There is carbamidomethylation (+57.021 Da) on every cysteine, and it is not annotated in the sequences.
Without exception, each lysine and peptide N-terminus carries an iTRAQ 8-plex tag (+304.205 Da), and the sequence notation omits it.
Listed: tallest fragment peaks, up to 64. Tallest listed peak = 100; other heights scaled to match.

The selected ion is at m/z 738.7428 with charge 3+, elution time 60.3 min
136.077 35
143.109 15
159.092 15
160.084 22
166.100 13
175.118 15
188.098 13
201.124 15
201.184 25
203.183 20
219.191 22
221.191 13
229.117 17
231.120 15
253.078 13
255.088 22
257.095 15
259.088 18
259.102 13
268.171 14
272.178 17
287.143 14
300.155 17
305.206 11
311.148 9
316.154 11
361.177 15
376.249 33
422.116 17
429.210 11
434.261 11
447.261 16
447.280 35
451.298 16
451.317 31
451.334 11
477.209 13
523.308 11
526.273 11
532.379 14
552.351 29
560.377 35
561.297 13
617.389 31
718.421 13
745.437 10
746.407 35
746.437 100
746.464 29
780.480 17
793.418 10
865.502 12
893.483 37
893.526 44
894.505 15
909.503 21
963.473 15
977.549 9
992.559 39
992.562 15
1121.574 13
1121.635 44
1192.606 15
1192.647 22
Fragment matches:
m/z 451.32: y1 +K
m/z 780.48: y4 +DLT
m/z 909.50: y5 +E
m/z 376.25: b1 +A
m/z 447.28: b2 +A
m/z 560.38: b3 +L
m/z 617.39: b4 +G
m/z 746.44: b5 +E
m/z 992.56: b7 +FV
m/z 1121.64: b8 +E
m/z 1192.65: b9 +A
m/z 268.17: y2-NH3 2+
m/z 532.38: a3
m/z 300.16: internal LGE
Best hit: AALGEFVEAIEDLTK, probability 99%
Modified residues: only the fixed ones | Matched intensity: 33% | Cleavages seen: 11 of 14 | Neutral mass: 2213.207 Da

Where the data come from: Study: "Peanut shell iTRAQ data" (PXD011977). Sample origin: Arachis hypogaea. Recorded for this sample: run type: fraction series; material: shell; extract: high-pH reversed-phase peptide fraction; itraq channels: mixed treatment conditions. Enzyme: trypsin. For these measurements the instrument was TripleTOF 5600.